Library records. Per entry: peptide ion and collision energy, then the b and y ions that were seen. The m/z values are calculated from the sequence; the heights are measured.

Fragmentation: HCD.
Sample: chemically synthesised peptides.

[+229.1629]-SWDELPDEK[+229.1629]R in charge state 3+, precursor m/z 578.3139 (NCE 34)
175.119; 17 (y1)
266.692; 53 (y2++)
317.202; 8 (b1)
331.213; 100 (y3++)
388.727; 3 (y4++)
437.253; 19 (y5++)
493.795; 79 (y6++)
503.282; 6 (b2)
532.377; 2 (y2)
558.317; 85 (y7++)
615.830; 5 (y8++)
618.308; 64 (b3)
661.419; 3 (y3)
708.870; 10 (y9++)
747.351; 56 (b4)
776.446; 2 (y4)
779.911; 16 (b9++)
860.435; 16 (b5)
873.499; 9 (y5)
1072.515; 18 (b7)
1201.557; 4 (b8)

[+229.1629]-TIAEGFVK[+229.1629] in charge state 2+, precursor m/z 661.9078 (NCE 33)
331.218; 100 (b1)
376.276; 75 (y1)
444.302; 69 (b2)
475.344; 36 (y2)
515.339; 36 (b3)
622.413; 16 (y3)
644.382; 69 (b4)
679.434; 79 (y4)
701.403; 22 (b5)
808.477; 32 (y5)
848.472; 32 (b6)
879.514; 63 (y6)
947.540; 22 (b7)
992.598; 27 (y7)

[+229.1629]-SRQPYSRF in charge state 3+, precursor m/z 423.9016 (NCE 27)
237.155; 100 (b2++)
301.185; 67 (b3++)
335.171; 33 (y5++)
409.219; 67 (y3)
572.283; 33 (y4)
669.336; 100 (y5)

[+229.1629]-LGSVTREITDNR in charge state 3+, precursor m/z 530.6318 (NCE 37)
175.119; 19 (y1)
289.162; 100 (y2)
343.254; 11 (b1)
400.276; 5 (b2)
404.189; 2 (y3)
422.266; 8 (b6++)
486.787; 7 (b7++)
487.308; 16 (b3)
505.237; 8 (y4)
543.329; 4 (b8++)
586.376; 12 (b4)
593.853; 5 (b9++)
618.321; 7 (y5)
624.321; 3 (y11++)
651.367; 79 (b10++)
687.424; 4 (b5)
708.388; 9 (b11++)
747.363; 7 (y6)

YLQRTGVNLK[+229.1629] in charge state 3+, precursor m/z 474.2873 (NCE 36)
277.155; 6 (b2)
376.276; 100 (y1)
405.213; 2 (b3)
489.360; 30 (y2)
508.824; 13 (y7++)
561.314; 4 (b4)
572.854; 94 (y8++)
603.403; 25 (y3)
629.396; 55 (y9++)
662.362; 3 (b5)
719.383; 21 (b6)
759.493; 4 (y5)
818.452; 11 (b7)
860.540; 7 (y6)
932.495; 13 (b8)

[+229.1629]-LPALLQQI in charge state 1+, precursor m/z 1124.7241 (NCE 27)
260.160; 3 (y2)
343.254; 64 (b1)
388.219; 8 (y3)
440.307; 5 (b2)
501.303; 4 (y4)
511.344; 27 (b3)
614.387; 4 (y5)
624.428; 63 (b4)
737.512; 83 (b5)
782.477; 100 (y7)
865.571; 66 (b6)
993.629; 49 (b7)

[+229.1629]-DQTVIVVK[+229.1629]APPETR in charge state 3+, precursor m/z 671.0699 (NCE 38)
175.119; 75 (y1)
276.167; 100 (y2)
345.197; 35 (b1)
473.256; 15 (b2)
502.262; 5 (y4)
514.309; 15 (y7++)
563.843; 15 (y8++)
574.303; 25 (b3)
599.315; 50 (y5)
613.377; 15 (y9++)
669.919; 15 (y10++)
673.372; 55 (b4)
706.948; 65 (b9++)
719.453; 5 (y11++)
786.456; 40 (b5)
834.006; 10 (y13++)
868.522; 20 (b12++)
885.524; 25 (b6)
919.045; 10 (b13++)
984.593; 10 (b7)
1027.610; 10 (y7)
1126.678; 10 (y8)
1225.747; 5 (y9)

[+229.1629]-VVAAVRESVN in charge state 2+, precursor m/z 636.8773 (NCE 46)
133.061; 13 (y1)
232.129; 3 (y2)
329.239; 38 (b1)
413.279; 9 (b6++)
428.307; 31 (b2)
477.800; 4 (b7++)
499.344; 57 (b3)
521.316; 5 (b8++)
570.381; 100 (b4)
570.851; 2 (b9++)
604.305; 3 (y5)
669.450; 28 (b5)
703.373; 2 (y6)
774.410; 2 (y7)
845.448; 6 (y8)
944.516; 11 (y9)
954.593; 8 (b7)

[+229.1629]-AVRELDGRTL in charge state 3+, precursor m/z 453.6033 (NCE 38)
132.102; 16 (y1)
233.150; 21 (y2)
278.692; 29 (b3++)
301.207; 41 (b1)
343.213; 16 (b4++)
399.755; 4 (b5++)
400.276; 37 (b2)
446.272; 94 (y4)
457.269; 100 (b6++)
485.780; 27 (b7++)
529.801; 12 (y9++)
561.299; 63 (y5)
674.383; 23 (y6)
803.426; 17 (y7)